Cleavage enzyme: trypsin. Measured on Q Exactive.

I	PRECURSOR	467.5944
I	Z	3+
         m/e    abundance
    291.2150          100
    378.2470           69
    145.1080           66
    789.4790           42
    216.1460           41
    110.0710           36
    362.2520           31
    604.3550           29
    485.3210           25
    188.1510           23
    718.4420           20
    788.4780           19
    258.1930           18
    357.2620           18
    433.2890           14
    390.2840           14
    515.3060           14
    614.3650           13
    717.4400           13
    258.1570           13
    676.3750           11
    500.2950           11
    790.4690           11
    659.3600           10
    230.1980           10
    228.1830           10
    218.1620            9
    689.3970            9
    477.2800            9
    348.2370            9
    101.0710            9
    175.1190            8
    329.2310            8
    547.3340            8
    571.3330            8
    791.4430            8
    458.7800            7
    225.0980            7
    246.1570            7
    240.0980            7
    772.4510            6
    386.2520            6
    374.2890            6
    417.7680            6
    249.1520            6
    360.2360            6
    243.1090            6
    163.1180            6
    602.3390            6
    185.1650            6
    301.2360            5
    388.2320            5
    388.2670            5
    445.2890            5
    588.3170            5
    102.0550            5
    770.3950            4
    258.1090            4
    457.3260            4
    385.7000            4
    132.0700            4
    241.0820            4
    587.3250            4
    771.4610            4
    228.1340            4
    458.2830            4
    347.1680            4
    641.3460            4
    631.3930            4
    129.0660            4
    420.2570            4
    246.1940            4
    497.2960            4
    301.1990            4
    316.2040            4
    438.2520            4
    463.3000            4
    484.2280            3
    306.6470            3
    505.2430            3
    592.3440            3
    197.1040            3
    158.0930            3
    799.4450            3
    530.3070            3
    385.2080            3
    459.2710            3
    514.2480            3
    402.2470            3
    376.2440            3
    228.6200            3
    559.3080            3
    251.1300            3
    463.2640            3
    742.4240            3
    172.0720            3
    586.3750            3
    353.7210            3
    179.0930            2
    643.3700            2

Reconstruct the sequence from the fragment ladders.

Neutral mass 1399.761 Da (precursor m/z 467.5944, 3+).

Start at 19.018 (water plus a proton) and follow the y series from the C-terminus:
y1 291.2150: +272.1972 = K(+144.10)
y2 378.2470: +87.0320 = S
y3 515.3060: +137.0590 = H
y4 602.3390: +87.0330 = S
y5 659.3600: +57.0210 = G
What remains between the final y ion and the whole peptide (MH+)? 741.41 = a gap of unknown composition

b series, N-terminal end first, starting from the mass of a proton (1.007):
b1 258.1930: +257.1857 = L/I with the terminal +144.10
b2 357.2620: +99.0690 = V
b3 485.3210: +128.0590 = Q
b4 614.3650: +129.0440 = E
b5 742.4240: +128.0590 = Q
b6 799.4450: +57.0210 = G

[iTRAQ4plex]-LVQEQGSHSK[iTRAQ4plex] matches; calculated mass 1399.766 Da. The ladders do not distinguish L from I.

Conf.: very strong, 99%
Identified fragments: [(101.0710, "Q immonium"), (102.0550, "E immonium"), (110.0710, "H immonium"), (145.1080, "intact tag"), (230.1980, "a1"), (249.1520, "y3-H2O^2"), (258.1570, "y3^2"), (258.1930, "b1"), (291.2150, "y1"), (357.2620, "b2"), (360.2360, "y2-H2O"), (378.2470, "y2"), (385.2080, "y6-H2O^2"), (385.7000, "y6-NH3^2"), (457.3260, "a3"), (485.3210, "b3"), (497.2960, "y3-H2O"), (514.2480, "y8-NH3^2"), (515.3060, "y3"), (602.3390, "y4"), (614.3650, "b4"), (641.3460, "y5-H2O"), (659.3600, "y5"), (742.4240, "b5"), (770.3950, "y6-NH3"), (799.4450, "b6")]